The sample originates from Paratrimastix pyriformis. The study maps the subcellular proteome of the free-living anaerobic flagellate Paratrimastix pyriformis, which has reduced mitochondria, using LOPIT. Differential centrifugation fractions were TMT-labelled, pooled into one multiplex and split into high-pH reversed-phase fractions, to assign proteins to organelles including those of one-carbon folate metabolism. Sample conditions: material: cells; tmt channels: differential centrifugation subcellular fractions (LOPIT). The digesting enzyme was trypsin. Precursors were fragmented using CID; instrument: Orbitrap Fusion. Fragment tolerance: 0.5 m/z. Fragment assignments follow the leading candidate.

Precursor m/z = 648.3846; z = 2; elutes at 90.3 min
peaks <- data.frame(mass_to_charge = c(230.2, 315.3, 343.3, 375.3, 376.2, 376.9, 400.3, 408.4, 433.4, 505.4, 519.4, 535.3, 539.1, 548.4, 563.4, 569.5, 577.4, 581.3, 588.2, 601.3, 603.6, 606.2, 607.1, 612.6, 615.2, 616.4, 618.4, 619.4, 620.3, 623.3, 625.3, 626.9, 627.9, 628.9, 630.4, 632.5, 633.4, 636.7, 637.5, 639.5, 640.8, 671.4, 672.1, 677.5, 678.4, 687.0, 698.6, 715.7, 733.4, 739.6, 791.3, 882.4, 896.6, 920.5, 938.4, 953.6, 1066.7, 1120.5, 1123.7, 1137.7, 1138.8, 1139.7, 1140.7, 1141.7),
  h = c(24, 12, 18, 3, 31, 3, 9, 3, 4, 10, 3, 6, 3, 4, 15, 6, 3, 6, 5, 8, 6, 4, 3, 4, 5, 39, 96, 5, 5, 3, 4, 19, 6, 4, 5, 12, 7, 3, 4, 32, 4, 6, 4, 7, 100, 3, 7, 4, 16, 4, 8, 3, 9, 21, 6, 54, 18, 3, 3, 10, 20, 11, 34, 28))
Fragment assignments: 376.2 = y1, 505.4 = y2, 618.4 = y3, 733.4 = y4, 896.6 = y5, 953.6 = y6, 343.3 = b1, 400.3 = b2, 563.4 = b3, 678.4 = b4, 791.3 = b5, 920.5 = b6, 601.3 = y3-NH3, 315.3 = a1, 535.3 = a3, 639.5 = p-H2O^2+, 619.4 = y3 isotope
Match: [TMT6plex]-IGYN[Deamidated]LEK[TMT6plex] (confidence 99%)
Calculated mass: 1294.7538 Da
Precursor error: +0.6 ppm
Intensity explained: 54%
Backbone bonds with an ion: 6 of 6
Measured neutral mass: 1294.755 Da